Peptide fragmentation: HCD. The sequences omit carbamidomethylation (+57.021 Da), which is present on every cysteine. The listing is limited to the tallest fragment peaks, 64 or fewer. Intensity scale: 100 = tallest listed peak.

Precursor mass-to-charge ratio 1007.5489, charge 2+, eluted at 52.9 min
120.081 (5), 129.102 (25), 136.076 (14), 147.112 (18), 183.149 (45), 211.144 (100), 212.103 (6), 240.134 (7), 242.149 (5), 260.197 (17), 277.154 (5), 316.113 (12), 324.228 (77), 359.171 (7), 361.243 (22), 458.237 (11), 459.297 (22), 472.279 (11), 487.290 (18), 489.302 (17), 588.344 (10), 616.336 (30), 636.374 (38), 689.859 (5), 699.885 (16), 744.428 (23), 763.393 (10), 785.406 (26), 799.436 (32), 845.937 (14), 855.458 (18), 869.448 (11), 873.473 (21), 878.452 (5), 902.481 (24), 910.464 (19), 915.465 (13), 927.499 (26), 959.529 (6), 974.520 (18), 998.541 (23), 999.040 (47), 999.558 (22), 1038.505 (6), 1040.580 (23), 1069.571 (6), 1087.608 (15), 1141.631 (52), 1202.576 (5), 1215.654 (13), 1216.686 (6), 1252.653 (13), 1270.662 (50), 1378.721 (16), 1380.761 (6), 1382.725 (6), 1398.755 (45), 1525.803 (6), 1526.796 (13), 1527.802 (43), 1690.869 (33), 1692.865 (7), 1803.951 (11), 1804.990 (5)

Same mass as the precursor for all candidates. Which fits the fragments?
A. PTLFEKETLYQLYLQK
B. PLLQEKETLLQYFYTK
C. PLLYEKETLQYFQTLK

The answer is C, PLLYEKETLQYFQTLK. b and y ions matched in the spectrum: 1 for A, 7 for B and 30 for C.

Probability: 0.99
Peak annotations:
b2: 211.14
b3: 324.23
y9: 1141.63
y10: 1270.66
p-NH3++: 999.04
a2: 183.15
y11: 1398.76
y12: 1527.80
y5: 636.37
y13: 1690.87
y6: 799.44
b5: 616.34
y7: 927.50
y1-H2O: 129.10
y14++: 902.48
b6: 744.43
p-H2O++: 998.54
y8: 1040.58
a4: 459.30
y3: 361.24
b7: 873.47
y7-NH3: 910.46
b7-H2O: 855.46
y1: 147.11
b8: 974.52
b4: 487.29
y2: 260.20
y4: 489.30
y11++: 699.89
b11: 1378.72
b9: 1087.61
immonium Y: 136.08
y13++: 845.94
b10: 1215.65
y10-H2O: 1252.65
b14-NH3++: 869.45
y4-NH3: 472.28
y14: 1803.95
b12++: 763.39
y11-H2O: 1380.76
b12: 1525.80
b11++: 689.86
int(LQ): 242.15
int(LY): 277.15
immonium F: 120.08